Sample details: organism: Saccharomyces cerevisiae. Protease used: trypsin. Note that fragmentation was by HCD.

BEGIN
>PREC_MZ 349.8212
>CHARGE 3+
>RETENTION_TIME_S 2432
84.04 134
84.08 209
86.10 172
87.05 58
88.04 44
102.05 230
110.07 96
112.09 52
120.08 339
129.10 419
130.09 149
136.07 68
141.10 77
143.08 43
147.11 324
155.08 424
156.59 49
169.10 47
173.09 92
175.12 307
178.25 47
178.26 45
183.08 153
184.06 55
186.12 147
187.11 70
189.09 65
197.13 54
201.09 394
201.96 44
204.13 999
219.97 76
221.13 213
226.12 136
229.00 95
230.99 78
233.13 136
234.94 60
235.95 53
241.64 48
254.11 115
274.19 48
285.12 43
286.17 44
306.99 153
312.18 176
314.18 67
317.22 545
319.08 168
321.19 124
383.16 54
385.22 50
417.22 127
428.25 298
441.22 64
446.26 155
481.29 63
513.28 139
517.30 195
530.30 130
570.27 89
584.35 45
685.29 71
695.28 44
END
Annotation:
immonium F: 120.08
y1: 175.12
immonium E: 102.05
a2: 221.13
y2: 312.18
immonium E-H2O: 84.04
immonium H: 110.07
y4: 570.27
y5: 685.29
y3: 441.22
immonium N: 87.05
immonium R-NH3: 112.09
y2(2+): 156.59
immonium D: 88.04
ID: TFNDEEHR
Conf.: near certain, 99%
Modified residues: none
Elemental formula: C43H62N14O17
Calculated mass: 1046.4417 Da
Error: +0.0 ppm
Measured neutral mass: 1046.442 Da
Residues the ladder does not order: T1-N3